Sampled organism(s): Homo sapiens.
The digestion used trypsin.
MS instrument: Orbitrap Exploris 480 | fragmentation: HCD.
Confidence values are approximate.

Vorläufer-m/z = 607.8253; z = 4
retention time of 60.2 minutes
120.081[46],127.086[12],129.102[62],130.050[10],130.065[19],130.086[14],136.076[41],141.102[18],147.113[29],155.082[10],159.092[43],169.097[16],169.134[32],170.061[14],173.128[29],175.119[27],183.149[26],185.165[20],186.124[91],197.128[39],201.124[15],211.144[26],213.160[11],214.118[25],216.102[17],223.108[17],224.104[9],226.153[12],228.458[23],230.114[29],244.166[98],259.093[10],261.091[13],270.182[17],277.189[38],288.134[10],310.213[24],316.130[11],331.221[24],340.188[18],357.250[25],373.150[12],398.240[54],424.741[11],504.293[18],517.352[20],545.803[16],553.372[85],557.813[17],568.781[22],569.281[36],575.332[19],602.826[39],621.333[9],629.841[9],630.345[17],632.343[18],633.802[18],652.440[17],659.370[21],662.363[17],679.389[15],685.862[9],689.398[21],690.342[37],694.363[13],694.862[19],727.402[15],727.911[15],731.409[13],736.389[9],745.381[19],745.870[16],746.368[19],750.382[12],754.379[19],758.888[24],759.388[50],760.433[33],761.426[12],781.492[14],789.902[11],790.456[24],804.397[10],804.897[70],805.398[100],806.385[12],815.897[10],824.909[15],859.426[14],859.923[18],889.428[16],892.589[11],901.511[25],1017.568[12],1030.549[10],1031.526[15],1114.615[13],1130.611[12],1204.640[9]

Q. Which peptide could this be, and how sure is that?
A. TRFVASKPLEEEEMEVPVLPK
Match confidence: high, 99%
Alternatives: -

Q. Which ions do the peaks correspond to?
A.
120.081  F immonium
129.102  y1-H2O
130.086  y1-NH3
147.113  y1
226.153  y2-H2O
244.166  y2
277.189  y5++
310.213  internal PVL
340.188  internal PLE
357.250  y3
504.293  b4
553.372  y5
575.332  b5
621.333  b11-NH3++
629.841  b11++
652.440  y6
662.363  b6
694.363  b12++
694.862  b12++ iso1
758.888  b13++
790.456  b7
815.897  b14-NH3++

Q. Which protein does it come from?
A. Nuclear pore complex protein Nup153 (NUP153, P49790), residues 454 to 474.

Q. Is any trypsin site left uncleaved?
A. 1 missed: after R2.

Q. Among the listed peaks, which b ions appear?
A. b4, b5, b6, b7, b11, b12 and b13.

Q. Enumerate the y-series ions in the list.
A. y1, y2, y3, y5 and y6.